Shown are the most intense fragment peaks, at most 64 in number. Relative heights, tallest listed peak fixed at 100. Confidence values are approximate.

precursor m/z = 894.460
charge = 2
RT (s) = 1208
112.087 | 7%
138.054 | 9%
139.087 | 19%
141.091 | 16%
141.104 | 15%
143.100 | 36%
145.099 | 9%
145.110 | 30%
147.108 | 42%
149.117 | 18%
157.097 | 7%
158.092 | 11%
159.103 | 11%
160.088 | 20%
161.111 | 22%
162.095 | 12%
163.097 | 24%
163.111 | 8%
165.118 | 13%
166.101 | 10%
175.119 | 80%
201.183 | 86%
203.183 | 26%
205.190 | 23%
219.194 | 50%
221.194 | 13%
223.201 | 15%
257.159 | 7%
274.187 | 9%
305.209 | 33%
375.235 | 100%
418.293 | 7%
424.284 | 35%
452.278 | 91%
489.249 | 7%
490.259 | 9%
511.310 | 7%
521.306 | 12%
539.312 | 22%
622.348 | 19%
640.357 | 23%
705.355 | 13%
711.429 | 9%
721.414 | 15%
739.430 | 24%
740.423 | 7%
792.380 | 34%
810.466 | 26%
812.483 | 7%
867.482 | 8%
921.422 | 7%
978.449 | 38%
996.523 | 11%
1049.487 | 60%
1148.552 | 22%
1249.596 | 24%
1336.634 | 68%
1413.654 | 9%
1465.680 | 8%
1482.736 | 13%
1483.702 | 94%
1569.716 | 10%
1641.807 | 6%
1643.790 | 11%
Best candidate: [iTRAQ8plex]-FSTVAGESGSADTVR (0.99)
Chemical formula: C68[13C]7H122N21[15N]O28; Measured neutral mass: 1786.905 Da
Matched peaks:
- 112.087: immonium R-NH3
- 158.092: y1-NH3
- 175.119: y1
- 257.159: y2-NH3
- 274.187: y2
- 375.235: y3
- 424.284: a1
- 452.278: b1
- 490.259: y4
- 511.310: a2
- 521.306: b2-H2O
- 539.312: b2
- 622.348: b3-H2O
- 640.357: b3
- 705.355: y7
- 711.429: a4
- 721.414: b4-H2O
- 739.430: b4
- 792.380: y8
- 810.466: b5
- 867.482: b6
- 921.422: y9
- 978.449: y10
- 996.523: b7
- 1049.487: y11
- 1148.552: y12
- 1249.596: y13
- 1336.634: y14
- 1413.654: b12

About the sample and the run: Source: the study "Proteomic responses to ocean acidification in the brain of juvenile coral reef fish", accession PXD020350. The specimen is from Acanthochromis polyacanthus. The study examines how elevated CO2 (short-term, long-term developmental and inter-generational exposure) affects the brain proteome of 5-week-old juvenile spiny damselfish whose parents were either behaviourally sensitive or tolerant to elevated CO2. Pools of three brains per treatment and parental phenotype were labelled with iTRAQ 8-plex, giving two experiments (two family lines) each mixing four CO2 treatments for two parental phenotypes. Recorded for this sample: material: whole brain; time: juvenile, 5 weeks old; extract: protein, tryptic peptides, SCX fractionated; mixed channels: control and elevated CO2 (short-term, long-term, inter-generational) for sensitive and tolerant parental phenotypes. enzyme=trypsin. The instrument used was Q Exactive HF.